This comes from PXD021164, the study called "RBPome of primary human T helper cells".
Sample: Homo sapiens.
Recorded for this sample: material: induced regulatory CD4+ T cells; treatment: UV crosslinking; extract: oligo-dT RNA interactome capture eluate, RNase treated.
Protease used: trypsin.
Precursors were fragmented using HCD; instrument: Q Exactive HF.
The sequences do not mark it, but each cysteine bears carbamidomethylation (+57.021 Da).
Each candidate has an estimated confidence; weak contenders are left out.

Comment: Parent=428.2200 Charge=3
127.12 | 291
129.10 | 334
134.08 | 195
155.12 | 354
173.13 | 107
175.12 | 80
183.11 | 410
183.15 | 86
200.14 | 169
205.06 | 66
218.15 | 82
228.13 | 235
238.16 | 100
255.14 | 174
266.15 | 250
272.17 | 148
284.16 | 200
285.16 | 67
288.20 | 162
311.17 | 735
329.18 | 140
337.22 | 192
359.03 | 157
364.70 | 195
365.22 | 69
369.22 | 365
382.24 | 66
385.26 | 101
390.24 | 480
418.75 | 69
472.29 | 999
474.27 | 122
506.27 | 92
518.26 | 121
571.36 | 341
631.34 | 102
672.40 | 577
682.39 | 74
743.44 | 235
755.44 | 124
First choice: DGVGM(+15.99)VEYLRK
Confidence: low
Neutral mass: 1281.638 Da
Peak identities:
m/z 506.27: y8^2
m/z 129.10: y1-H2O
m/z 200.14: y3-NH3^2
m/z 474.27: y8-CH4SO^2